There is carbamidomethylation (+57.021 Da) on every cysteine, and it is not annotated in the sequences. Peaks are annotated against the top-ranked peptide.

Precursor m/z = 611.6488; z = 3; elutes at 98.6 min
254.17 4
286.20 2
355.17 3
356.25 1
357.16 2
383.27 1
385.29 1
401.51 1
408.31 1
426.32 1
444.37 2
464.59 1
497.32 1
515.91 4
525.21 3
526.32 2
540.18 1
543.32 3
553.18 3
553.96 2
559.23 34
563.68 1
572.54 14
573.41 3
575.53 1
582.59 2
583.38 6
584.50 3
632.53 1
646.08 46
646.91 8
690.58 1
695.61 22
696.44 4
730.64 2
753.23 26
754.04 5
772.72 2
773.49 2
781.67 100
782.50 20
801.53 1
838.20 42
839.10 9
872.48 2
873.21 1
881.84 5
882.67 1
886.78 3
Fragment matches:
583.38: y(5)
515.91: y(9)++
572.54: y(10)++ +I
646.08: y(11)++ +F
695.61: y(12)++ +V
753.23: y(13)++ +D
781.67: y(14)++ +G
838.20: y(15)++ +L
559.23: y(15)+++
444.37: b(5)
543.32: b(6) +V
254.17: b(3)-H2O
525.21: b(6)-H2O
584.50: y(5) iso1
Best match: ASLGDVFINDAFGTLHR
Posterior probability: 99%
Modified residues: none
Formula: C82H125N23O25
Theoretical neutral mass: 1831.9217 Da
Precursor mass error: +1.6 ppm
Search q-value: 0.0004
Protein: Phosphoglycerate kinase (pgk, Q7WZ28)
Location: 145-161
Residues whose order the peaks leave open: A1-S2, N9-F12, G13-R17

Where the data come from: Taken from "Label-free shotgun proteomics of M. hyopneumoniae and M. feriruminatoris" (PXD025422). Species in the dataset: Mesomycoplasma hyopneumoniae 232 and Mycoplasma feriruminatoris. Experimental condition: strain: 232; material: cells; medium: Hayflick medium without glucose with 0.5% sodium pyruvate; time: 48 h growth. Digested with trypsin. Acquisition: CID on LTQ Orbitrap Velos. Low-resolution MS/MS; allow 0.5 m/z on fragment masses.